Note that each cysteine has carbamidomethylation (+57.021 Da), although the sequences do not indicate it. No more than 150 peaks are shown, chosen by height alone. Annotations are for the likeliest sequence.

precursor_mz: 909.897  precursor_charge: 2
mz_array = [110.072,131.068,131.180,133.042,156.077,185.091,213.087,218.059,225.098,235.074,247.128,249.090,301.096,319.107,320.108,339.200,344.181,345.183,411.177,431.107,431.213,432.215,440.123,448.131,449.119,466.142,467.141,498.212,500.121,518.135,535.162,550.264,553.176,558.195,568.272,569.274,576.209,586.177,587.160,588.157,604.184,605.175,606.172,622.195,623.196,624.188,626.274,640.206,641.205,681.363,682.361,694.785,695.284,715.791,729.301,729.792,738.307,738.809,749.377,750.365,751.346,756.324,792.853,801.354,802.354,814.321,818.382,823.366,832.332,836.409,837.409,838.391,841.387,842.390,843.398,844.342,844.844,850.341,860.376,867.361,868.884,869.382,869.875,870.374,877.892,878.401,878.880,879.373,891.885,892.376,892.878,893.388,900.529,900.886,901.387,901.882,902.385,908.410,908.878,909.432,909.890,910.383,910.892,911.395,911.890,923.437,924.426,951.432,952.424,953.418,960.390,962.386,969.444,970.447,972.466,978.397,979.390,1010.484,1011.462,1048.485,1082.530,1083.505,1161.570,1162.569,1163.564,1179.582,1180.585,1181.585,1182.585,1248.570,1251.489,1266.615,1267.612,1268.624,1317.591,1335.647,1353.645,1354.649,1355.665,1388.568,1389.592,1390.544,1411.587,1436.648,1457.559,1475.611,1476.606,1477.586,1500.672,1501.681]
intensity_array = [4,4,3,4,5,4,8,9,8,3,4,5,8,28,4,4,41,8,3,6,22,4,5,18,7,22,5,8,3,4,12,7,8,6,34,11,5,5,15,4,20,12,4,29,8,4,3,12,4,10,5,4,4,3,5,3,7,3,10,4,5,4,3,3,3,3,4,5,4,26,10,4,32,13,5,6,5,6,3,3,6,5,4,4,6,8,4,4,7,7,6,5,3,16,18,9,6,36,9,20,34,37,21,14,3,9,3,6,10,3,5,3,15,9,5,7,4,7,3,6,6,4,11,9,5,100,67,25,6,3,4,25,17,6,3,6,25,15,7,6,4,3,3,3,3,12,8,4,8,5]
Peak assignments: y2 = 247.128; y3 = 344.181; y4 = 431.213; y5 = 568.272; y6 = 681.363; y7 = 841.387; y8 = 969.444; y9 = 1082.530; y10 = 1179.582; y11 = 1266.615; y12 = 1353.645; y13 = 1500.672; b2 = 218.059; b3 = 319.107; b4 = 466.142; b5 = 553.176; b6 = 640.206; b8 = 850.341; b9 = 978.397; b12 = 1388.568; b12^2 = 694.785; b13 = 1475.611; b13^2 = 738.307; b15^2 = 844.342; y5-H2O = 550.264; y8-H2O = 951.432; y8-NH3 = 952.424; y10-H2O = 1161.570; y12-H2O = 1335.647; y14-NH3^2 = 792.853; b3-H2O = 301.096; b4-H2O = 448.131; b5-H2O = 535.162; b6-CH4SO = 576.209; b6-H2O = 622.195; b8-H2O = 832.332; b9-H2O = 960.390; b13-H2O^2 = 729.301; b13-NH3^2 = 729.792; a1 = 133.042; p-CH4SO^2 = 877.892; p-H2O^2 = 900.886; p^2 = 909.890; internal-SP = 185.091; internal-PD = 213.087; internal-HS = 225.098; internal-M[Oxidation]S = 235.074; internal-TM[Oxidation] = 249.090; internal-PLQ = 339.200; internal-CIH = 411.177; internal-CIHS = 498.212; internal-PLQCIH = 749.377; imm(H) = 110.072; b3 isotope = 320.108; y3 isotope = 345.183; y4 isotope = 432.215; b4 isotope = 467.141; y5 isotope = 569.274; b6-H2O isotope = 623.196; b6 isotope = 641.205; y6 isotope = 682.361; b12^2 isotope = 695.284; b13^2 isotope = 738.809; y7 isotope = 842.390; y7 2nd isotope = 843.398; b15^2 isotope = 844.844; p-CH4SO^2 isotope = 878.401; p-H2O^2 isotope = 901.387; p-H2O^2 2nd isotope = 901.882; p-H2O^2 3rd isotope = 902.385; y8 isotope = 970.447; y10-H2O isotope = 1162.569; y10-H2O 2nd isotope = 1163.564; y10 isotope = 1180.585; y10 2nd isotope = 1181.585; y10 3rd isotope = 1182.585; y11 isotope = 1267.612; y11 2nd isotope = 1268.624; y12 isotope = 1354.649; b13 isotope = 1476.606; y13 isotope = 1501.681
Likeliest peptide: CGTM[Oxidation]SSPLQCIHSPDL
ID confidence: very strong, 99%
Chemical formula: C73H119N21O27S3
Cleavages seen: 14 of 15
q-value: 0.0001
Protein's organism: Homo sapiens
Cleavage: one end was not made by the enzyme
Order not fixed by the main ion series: C1-G2

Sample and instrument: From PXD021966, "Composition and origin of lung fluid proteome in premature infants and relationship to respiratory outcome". Species of origin: Homo sapiens. The sample: material: tracheal aspirate; clinical group: intubated premature infant with lung injury. Digestion: trypsin. The peptide ions were fragmented by HCD; the mass spectrometer was Q Exactive.